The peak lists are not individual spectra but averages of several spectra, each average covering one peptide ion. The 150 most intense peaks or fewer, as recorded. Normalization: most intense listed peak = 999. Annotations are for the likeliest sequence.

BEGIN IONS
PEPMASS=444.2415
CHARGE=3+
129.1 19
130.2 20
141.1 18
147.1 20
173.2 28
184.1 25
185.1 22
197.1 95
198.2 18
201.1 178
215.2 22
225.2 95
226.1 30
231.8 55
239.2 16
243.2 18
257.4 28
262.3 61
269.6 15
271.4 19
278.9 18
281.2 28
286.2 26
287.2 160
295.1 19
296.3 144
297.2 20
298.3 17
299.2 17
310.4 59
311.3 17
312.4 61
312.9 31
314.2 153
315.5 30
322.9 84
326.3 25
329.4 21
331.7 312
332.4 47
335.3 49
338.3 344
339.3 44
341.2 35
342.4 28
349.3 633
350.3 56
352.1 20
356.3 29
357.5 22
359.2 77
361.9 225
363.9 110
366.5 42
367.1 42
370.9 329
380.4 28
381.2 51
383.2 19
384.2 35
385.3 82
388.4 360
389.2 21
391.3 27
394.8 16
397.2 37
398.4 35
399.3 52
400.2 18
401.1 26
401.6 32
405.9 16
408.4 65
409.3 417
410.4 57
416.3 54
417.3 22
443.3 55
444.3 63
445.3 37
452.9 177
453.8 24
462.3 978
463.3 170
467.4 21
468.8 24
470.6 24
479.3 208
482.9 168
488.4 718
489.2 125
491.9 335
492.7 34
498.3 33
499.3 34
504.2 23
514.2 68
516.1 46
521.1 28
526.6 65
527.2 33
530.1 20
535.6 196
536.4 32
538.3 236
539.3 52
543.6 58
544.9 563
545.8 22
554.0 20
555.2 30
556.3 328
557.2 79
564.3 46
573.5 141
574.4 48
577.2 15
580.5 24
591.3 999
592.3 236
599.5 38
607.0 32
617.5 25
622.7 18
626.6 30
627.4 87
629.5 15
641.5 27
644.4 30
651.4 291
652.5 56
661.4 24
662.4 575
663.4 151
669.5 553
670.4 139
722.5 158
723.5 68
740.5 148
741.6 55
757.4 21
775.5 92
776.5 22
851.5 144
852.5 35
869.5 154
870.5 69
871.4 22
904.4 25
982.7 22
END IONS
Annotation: 147.1 = y1+ | 349.3 = y3+ | 462.3 = y4+ | 591.3 = y5+ | 296.3 = y5++ | 662.4 = y6+ | 331.7 = y6++ | 775.5 = y7+ | 388.4 = y7++ | 452.9 = y8++ | 488.4 = y9++ | 544.9 = y10++ | 356.3 = b3+ | 556.3 = b5+ | 669.5 = b6+ | 740.5 = b7+ | 370.9 = b7++ | 869.5 = b8+ | 491.9 = b9++ | 535.6 = b10++ | 322.9 = y6-H2O++ | 479.3 = y9-H2O++ | 225.2 = b2-H2O+ | 338.3 = b3-H2O+ | 409.3 = b4-H2O+ | 538.3 = b5-H2O+ | 651.4 = b6-H2O+ | 722.5 = b7-H2O+ | 361.9 = b7-H2O++ | 851.5 = b8-H2O+ | 482.9 = b9-H2O++ | 215.2 = a2+ | 350.3 = y3+ isotope | 410.4 = b4-H2O+ isotope | 463.3 = y4+ isotope | 539.3 = b5-H2O+ isotope | 557.2 = b5+ isotope | 592.3 = y5+ isotope | 652.5 = b6-H2O+ isotope | 663.4 = y6+ isotope | 670.4 = b6+ isotope | 723.5 = b7-H2O+ isotope | 741.6 = b7+ isotope | 776.5 = y7+ isotope | 852.5 = b8-H2O+ isotope | 870.5 = b8+ isotope
Likeliest peptide: ELLAEIAELSDK
Reliability: 99%
Other possibilities: none in contention
PTMs: none; Theoretical neutral mass: 1329.7028 Da; Intensity explained: 73%; Cleavages seen: 10 of 11; Organism: Escherichia coli; Order not shown by the fragments: E1-L2

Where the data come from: The sample comes from Escherichia coli. The peptide ions were fragmented by CID. Fragment tolerance: 0.5 m/z.